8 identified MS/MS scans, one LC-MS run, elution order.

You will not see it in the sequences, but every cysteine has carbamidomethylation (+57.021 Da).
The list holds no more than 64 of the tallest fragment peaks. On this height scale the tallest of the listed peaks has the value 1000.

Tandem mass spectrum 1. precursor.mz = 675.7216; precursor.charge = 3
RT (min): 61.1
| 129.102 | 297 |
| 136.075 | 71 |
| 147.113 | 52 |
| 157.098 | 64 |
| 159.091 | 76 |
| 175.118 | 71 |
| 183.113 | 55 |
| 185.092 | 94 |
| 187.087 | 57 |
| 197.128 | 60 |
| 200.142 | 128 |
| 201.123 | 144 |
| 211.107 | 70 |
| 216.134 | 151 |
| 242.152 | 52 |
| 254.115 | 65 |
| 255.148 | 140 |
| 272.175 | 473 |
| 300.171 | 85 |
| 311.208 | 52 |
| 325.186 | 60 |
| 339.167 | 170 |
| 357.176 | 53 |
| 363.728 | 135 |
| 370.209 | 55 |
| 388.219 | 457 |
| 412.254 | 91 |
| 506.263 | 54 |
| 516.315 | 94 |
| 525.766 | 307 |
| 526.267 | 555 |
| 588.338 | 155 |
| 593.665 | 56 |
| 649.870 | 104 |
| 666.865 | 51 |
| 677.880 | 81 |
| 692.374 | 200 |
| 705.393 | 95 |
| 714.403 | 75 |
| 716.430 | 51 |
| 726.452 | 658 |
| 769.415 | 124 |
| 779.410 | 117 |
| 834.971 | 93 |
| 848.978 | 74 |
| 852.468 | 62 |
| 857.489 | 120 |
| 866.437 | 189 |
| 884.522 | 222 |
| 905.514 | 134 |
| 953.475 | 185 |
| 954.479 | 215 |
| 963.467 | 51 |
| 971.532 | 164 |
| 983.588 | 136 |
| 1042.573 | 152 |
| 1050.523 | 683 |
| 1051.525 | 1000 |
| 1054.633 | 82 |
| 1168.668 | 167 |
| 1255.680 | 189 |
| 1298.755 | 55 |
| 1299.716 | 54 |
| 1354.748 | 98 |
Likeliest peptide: SKLGATIVGGVANMPIKPGSK [high]
Bond coverage: 12 of 20
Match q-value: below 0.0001
Stretches of unproven order: S1-K2, G4-I7, P15-I16, P18-S20
Fragment ions:
* 147.113 = y1
* 388.219 = y4
* 516.315 = y5
* 726.452 = y7
* 363.728 = y7^2
* 857.489 = y8
* 971.532 = y9
* 1042.573 = y10
* 1255.680 = y13
* 1354.748 = y14
* 677.880 = y14^2
* 848.978 = y18^2
* 905.514 = y19^2
* 216.134 = b2
* 884.522 = b10
* 983.588 = b11
* 1054.633 = b12
* 1168.668 = b13
* 1299.716 = b14
* 129.102 = y1-H2O
* 370.209 = y4-H2O
* 311.208 = b3-H2O
* 242.152 = int(LGA)

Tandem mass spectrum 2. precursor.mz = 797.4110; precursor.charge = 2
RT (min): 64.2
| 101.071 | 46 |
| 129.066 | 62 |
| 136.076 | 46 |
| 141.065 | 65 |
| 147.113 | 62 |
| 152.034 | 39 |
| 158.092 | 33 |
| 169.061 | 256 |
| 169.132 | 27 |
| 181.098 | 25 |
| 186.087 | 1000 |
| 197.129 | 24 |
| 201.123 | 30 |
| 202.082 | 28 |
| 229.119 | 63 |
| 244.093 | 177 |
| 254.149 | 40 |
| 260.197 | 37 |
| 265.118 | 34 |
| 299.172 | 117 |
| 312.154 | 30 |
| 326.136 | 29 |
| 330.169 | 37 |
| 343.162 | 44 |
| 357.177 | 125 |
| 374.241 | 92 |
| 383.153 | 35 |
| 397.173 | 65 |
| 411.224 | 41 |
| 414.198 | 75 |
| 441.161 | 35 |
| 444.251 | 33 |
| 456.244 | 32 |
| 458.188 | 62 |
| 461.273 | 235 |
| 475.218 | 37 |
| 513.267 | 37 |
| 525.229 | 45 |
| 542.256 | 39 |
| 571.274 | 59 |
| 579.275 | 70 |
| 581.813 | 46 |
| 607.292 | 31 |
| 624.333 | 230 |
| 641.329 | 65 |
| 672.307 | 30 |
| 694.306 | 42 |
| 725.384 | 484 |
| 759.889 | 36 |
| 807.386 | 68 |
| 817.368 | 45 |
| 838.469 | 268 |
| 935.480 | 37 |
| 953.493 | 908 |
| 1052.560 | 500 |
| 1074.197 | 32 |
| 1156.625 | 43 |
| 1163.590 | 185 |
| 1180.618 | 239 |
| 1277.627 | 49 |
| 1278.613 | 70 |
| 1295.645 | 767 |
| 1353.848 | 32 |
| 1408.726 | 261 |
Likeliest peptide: GQIDQVDITYSNIK [high]
Bond coverage: 12 of 13
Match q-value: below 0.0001
Stretches of unproven order: G1-Q2
Fragment ions:
* 147.113 = y1
* 260.197 = y2
* 374.241 = y3
* 461.273 = y4
* 624.333 = y5
* 725.384 = y6
* 838.469 = y7
* 953.493 = y8
* 1052.560 = y9
* 1180.618 = y10
* 1295.645 = y11
* 1408.726 = y12
* 186.087 = b2
* 299.172 = b3
* 414.198 = b4
* 542.256 = b5
* 641.329 = b6
* 444.251 = y4-NH3
* 411.224 = y7-NH3^2
* 935.480 = y8-H2O
* 1163.590 = y10-NH3
* 581.813 = y10-H2O^2
* 1277.627 = y11-H2O
* 1278.613 = y11-NH3
* 759.889 = y13-H2O^2
* 169.061 = b2-NH3
* 397.173 = b4-NH3
* 525.229 = b5-NH3
* 158.092 = a2
* 201.123 = int(ID-CO)
* 202.082 = int(SN)
* 229.119 = int(ID)
* 244.093 = int(DQ)
* 265.118 = int(TY)
* 343.162 = int(DQV)
* 357.177 = int(QID)
* 456.244 = int(IDQV)
* 458.188 = int(DQVD)
* 101.071 = immonium Q
* 136.076 = immonium Y

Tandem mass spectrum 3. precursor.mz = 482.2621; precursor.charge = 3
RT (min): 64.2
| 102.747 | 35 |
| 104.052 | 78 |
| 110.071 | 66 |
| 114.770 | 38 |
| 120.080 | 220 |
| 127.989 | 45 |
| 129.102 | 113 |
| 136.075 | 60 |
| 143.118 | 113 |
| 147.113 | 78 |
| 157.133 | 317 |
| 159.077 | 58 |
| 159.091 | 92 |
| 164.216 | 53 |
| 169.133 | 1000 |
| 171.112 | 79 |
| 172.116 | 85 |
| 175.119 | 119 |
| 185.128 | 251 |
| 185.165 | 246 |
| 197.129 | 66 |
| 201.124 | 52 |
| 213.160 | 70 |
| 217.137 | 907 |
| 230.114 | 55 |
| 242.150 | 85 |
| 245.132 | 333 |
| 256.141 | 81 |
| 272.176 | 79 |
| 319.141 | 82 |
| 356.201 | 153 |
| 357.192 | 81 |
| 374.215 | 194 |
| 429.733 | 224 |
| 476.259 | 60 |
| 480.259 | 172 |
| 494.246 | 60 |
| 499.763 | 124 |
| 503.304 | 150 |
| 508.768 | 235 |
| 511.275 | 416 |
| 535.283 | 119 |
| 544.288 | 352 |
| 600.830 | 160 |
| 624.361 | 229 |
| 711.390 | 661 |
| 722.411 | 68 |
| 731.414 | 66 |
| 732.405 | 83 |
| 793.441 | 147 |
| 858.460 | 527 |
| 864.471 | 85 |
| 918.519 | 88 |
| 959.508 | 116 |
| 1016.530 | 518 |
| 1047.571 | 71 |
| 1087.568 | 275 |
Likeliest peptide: LMLAGTFSLHQAR [high]
Bond coverage: 10 of 12
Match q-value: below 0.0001
Stretches of unproven order: L1-M2, Q11-A12
Fragment ions:
* 175.119 = y1
* 374.215 = y3
* 511.275 = y4
* 256.141 = y4^2
* 624.361 = y5
* 711.390 = y6
* 356.201 = y6^2
* 858.460 = y7
* 429.733 = y7^2
* 959.508 = y8
* 480.259 = y8^2
* 1016.530 = y9
* 508.768 = y9^2
* 1087.568 = y10
* 544.288 = y10^2
* 600.830 = y11^2
* 245.132 = b2
* 357.192 = y3-NH3
* 494.246 = y4-NH3
* 499.763 = y9-H2O^2
* 535.283 = y10-H2O^2
* 217.137 = a2
* 476.259 = prec-H2O^3
* 157.133 = int(LA-CO)
* 159.077 = int(GT)
* 185.128 = int(LA)
* 201.124 = int(SL)
* 230.114 = int(AGT)
* 242.150 = int(LAG)
* 104.052 = immonium M
* 110.071 = immonium H
* 120.080 = immonium F

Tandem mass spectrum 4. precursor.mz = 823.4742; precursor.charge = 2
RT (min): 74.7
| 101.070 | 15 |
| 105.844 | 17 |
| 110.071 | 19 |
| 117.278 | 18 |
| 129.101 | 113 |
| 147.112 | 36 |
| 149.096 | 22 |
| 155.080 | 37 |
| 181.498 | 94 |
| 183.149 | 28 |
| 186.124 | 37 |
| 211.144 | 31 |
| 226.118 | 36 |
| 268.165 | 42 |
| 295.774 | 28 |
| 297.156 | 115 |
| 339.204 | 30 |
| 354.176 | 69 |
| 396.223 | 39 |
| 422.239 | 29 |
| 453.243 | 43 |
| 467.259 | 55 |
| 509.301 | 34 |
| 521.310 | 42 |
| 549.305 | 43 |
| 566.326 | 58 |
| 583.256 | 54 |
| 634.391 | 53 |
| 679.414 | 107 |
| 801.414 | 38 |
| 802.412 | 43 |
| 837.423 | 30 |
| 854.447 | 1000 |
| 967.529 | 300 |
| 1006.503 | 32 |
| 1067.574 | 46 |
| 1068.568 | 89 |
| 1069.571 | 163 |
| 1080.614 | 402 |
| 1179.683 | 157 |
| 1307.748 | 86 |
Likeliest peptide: IGPAQVLLPSPAQAAGR [fairly high]
Bond coverage: 6 of 16
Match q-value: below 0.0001
Stretches of unproven order: I1-P3, P9-R17
Fragment ions:
* 854.447 = y9
* 967.529 = y10
* 1080.614 = y11
* 1179.683 = y12
* 1307.748 = y13
* 268.165 = b3
* 339.204 = b4
* 467.259 = b5
* 566.326 = b6
* 679.414 = b7
* 837.423 = y9-NH3
* 549.305 = b6-NH3
* 155.080 = int(GP)
* 183.149 = int(LP-CO)
* 211.144 = int(LP)
* 226.118 = int(GPA)
* 297.156 = int(PAQ)
* 354.176 = int(GPAQ)
* 396.223 = int(PAQV)
* 101.070 = immonium Q

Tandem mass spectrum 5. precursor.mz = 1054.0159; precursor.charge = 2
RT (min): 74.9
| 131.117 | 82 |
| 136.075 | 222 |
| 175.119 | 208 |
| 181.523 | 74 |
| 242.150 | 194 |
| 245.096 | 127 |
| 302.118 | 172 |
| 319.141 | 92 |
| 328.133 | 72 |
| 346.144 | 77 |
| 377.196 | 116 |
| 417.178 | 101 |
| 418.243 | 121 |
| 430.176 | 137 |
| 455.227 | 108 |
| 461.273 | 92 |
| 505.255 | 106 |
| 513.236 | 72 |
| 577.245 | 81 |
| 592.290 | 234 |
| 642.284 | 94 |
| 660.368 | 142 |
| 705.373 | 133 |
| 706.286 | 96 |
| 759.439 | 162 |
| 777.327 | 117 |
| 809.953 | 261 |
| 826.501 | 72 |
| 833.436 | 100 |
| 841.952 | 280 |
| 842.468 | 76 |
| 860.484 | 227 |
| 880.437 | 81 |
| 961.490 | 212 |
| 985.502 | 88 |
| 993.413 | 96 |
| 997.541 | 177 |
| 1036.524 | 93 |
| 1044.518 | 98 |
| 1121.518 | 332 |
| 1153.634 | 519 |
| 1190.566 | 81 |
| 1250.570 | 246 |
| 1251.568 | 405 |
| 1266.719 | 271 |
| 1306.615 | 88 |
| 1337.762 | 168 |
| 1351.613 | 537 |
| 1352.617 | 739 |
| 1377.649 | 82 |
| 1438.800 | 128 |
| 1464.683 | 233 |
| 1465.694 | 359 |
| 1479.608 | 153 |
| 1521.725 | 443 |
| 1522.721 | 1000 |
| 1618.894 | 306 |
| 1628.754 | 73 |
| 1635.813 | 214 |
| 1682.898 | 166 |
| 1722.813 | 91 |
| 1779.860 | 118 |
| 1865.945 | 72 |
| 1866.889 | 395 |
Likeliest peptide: IQSGSLGLTECGAQLSQAMR [high]
Bond coverage: 13 of 19
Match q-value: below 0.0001
Stretches of unproven order: I1-Q2, S3-L6, G12-A13, A18-M19
Fragment ions:
* 175.119 = y1
* 377.196 = y3
* 505.255 = y4
* 592.290 = y5
* 705.373 = y6
* 833.436 = y7
* 961.490 = y9
* 1121.518 = y10
* 1250.570 = y11
* 1351.613 = y12
* 1464.683 = y13
* 1521.725 = y14
* 242.150 = b2
* 455.227 = b5-H2O
* 1352.617 = y12 13C
* 1465.694 = y13 13C

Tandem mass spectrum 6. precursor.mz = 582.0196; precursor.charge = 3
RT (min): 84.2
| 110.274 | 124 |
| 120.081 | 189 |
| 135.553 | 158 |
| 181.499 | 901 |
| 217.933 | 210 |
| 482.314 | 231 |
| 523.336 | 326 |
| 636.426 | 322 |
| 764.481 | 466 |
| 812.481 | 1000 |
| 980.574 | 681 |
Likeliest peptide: VRAPVLQPAPWLQLR [fairly high]
Bond coverage: 4 of 14
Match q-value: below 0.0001
Stretches of unproven order: V1-V5, P8-A9, P10-R15
Fragment ions:
* 812.481 = y6
* 980.574 = y8
* 523.336 = b5
* 636.426 = b6
* 764.481 = b7
* 120.081 = b2-NH3^2

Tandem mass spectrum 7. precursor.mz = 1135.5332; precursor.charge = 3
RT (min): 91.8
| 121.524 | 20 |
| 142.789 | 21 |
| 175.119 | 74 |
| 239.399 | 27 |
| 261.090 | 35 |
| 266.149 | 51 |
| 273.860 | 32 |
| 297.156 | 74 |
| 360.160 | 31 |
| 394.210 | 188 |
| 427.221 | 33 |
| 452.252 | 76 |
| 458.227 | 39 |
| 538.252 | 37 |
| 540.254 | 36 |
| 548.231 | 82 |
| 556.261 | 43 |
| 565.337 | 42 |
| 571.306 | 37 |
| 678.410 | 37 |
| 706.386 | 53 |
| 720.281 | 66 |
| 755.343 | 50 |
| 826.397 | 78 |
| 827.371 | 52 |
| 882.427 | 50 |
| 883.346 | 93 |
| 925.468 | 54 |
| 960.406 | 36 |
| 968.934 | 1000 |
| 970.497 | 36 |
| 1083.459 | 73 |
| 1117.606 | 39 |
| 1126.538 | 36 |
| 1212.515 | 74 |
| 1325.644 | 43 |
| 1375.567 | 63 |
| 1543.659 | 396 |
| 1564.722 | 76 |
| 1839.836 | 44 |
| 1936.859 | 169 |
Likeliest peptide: EMVLAPSLEEQAAVPPAQPAYETVYGDEEDR [fairly high]
Bond coverage: 12 of 30
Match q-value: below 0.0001
Stretches of unproven order: E1-M2, L4-E9, E10-V14, P15-Q18, P19-A20, T23-V24, G26-D27, E28-D30
Fragment ions:
* 175.119 = y1
* 548.231 = y4
* 720.281 = y6
* 883.346 = y7
* 1083.459 = y9
* 1212.515 = y10
* 1375.567 = y11
* 1543.659 = y13
* 1936.859 = y17
* 968.934 = y17^2
* 261.090 = b2
* 360.160 = b3
* 970.497 = b9
* 266.149 = int(PPA)
* 297.156 = int(PAQ)
* 394.210 = int(PPAQ)
* 427.221 = int(PSLE)
* 556.261 = int(PSLEE)

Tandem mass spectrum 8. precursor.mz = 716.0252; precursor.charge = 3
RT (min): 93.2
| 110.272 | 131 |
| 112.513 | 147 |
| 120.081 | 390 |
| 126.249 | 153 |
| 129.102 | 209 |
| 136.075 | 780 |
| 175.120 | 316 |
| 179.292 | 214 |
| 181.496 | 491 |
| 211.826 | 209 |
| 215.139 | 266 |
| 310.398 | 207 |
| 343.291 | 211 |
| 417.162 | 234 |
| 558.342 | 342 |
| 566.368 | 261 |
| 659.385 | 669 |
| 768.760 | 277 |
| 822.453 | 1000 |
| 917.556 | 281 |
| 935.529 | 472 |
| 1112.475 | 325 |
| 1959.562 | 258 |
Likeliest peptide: FIAVCGDGEYVIYTAQALR [fairly high]
Bond coverage: 6 of 18
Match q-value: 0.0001
Stretches of unproven order: F1-Y10, A15-L18
Fragment ions:
* 175.120 = y1
* 558.342 = y5
* 659.385 = y6
* 822.453 = y7
* 935.529 = y8
* 1112.475 = b10
* 120.081 = immonium F
* 136.075 = immonium Y

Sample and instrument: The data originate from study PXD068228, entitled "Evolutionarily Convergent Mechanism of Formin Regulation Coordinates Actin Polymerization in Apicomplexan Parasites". Organism: Toxoplasma gondii ME49. Sample details: strain: ME49; extract: in-gel tryptic digest. Proteolysis: trypsin. Note that the instrument was Orbitrap Eclipse.